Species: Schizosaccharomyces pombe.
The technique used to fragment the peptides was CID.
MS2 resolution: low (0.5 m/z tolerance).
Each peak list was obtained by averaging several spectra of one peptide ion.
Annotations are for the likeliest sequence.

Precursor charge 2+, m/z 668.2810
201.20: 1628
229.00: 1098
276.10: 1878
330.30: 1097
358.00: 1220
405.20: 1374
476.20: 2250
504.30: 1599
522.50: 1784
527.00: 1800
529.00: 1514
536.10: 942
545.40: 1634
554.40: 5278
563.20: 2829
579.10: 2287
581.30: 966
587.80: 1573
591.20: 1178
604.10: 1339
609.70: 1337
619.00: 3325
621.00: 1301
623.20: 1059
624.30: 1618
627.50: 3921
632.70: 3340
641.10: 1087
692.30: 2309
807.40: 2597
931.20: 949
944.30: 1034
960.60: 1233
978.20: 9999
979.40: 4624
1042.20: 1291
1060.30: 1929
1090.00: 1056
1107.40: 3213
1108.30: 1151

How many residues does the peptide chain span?
Residue count: 12.

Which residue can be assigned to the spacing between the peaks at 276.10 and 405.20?
The gap equals 129.10 and corresponds to glutamate (E), which has a residue mass of 129.04.

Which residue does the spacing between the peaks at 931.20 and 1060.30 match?
The step is 129.10; glutamate (E) has residue mass 129.04 and matches it.

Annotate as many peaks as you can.
276.10: y(2) +EK, 405.20: y(3) +E, 476.20: y(4) +A, 563.20: y(5) +S, 692.30: y(6) +E, 807.40: y(7) +D, 978.20: y(9) +GN, 1107.40: y(10) +E, 554.40: y(10)^2+, 229.00: b(2) +DL, 358.00: b(3) +E, 931.20: b(9), 1060.30: b(10) +E, 201.20: a(2), 1108.30: y(10) 13C

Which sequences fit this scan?
DLEGNDESAEEK
Posterior probability: 0.99
Also possible: nothing close

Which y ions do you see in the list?
y2, y3, y4, y5, y6, y7, y9 and y10.

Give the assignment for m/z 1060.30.
Assignment for m/z 1060.30: b(10), i.e. the first 10 residues (DLEGNDESAE), charge 1+.

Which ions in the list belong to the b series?
b2, b3, b9 and b10.